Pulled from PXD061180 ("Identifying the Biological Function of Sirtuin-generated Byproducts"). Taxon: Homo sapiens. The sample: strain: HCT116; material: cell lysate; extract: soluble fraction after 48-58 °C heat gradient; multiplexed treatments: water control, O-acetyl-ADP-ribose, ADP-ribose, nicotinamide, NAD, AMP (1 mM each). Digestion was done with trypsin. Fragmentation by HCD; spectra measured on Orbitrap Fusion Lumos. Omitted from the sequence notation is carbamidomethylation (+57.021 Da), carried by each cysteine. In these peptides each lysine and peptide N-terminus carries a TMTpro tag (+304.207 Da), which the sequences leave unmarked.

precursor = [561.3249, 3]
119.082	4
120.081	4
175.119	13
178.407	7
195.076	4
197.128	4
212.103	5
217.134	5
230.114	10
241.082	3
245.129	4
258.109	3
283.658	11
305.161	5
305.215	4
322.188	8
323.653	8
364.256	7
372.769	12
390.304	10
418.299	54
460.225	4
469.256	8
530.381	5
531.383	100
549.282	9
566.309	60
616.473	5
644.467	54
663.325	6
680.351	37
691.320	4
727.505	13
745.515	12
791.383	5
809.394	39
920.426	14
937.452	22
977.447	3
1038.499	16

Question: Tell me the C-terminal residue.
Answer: Arginine, symbol R.

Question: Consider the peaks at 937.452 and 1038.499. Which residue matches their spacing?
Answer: A difference of 101.047 is observed; it matches threonine (T), residue mass 101.048.

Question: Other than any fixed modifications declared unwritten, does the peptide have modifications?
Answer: Modifications to report: none.

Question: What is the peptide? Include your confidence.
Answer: ILLTQENPFFR - 99%

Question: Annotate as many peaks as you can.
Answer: 175.119: y1 | 322.188: y2 | 469.256: y3 | 566.309: y4 | 283.658: y4 2+ | 680.351: y5 | 809.394: y6 | 937.452: y7 | 1038.499: y8 | 418.299: b1 | 531.383: b2 | 644.467: b3 | 745.515: b4 | 305.161: y2-NH3 | 549.282: y4-NH3 | 663.325: y5-NH3 | 791.383: y6-H2O | 920.426: y7-NH3 | 460.225: y7-H2O 2+ | 727.505: b4-H2O | 390.304: a1 | 616.473: a3 | 212.103: int NP | 217.134: int PF-CO | 230.114: int TQ | 245.129: int PF | 258.109: int QE | 120.081: F immonium | 305.215: tag ion